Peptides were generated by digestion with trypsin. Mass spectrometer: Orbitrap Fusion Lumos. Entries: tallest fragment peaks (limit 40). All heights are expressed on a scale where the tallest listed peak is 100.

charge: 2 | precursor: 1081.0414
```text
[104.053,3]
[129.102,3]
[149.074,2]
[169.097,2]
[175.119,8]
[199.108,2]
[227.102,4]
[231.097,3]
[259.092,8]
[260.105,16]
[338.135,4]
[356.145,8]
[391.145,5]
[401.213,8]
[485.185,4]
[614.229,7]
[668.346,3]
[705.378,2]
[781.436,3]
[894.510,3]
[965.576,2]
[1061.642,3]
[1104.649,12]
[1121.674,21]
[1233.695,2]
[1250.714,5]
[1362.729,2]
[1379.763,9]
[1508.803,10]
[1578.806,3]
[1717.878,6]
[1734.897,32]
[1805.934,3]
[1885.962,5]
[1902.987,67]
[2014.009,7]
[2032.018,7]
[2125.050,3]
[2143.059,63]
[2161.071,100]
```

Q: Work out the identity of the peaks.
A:
int(PA): 169.097
y1: 175.119
int(EP-CO): 199.108
int(EP): 227.102
a2: 231.097
b2: 259.092
b3-H2O: 338.135
b3: 356.145
y3: 401.213
int(PEEE): 485.185
int(PEEEE): 614.229
y5-NH3: 668.346
y6-NH3: 781.436
y7-NH3: 894.510
y9-NH3: 1104.649
y9: 1121.674
y10-NH3: 1233.695
y10: 1250.714
y11-NH3: 1362.729
y11: 1379.763
y12: 1508.803
y14-NH3: 1717.878
y14: 1734.897
y15: 1805.934
y16-NH3: 1885.962
y16: 1902.987
y17-H2O: 2014.009
y17: 2032.018
precursor: 2161.071

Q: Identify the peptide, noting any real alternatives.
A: EEPAPEEEEPLLLQRPER
Posterior probability: 99%
Other possibilities: nothing close

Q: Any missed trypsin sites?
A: Missed sites: 0.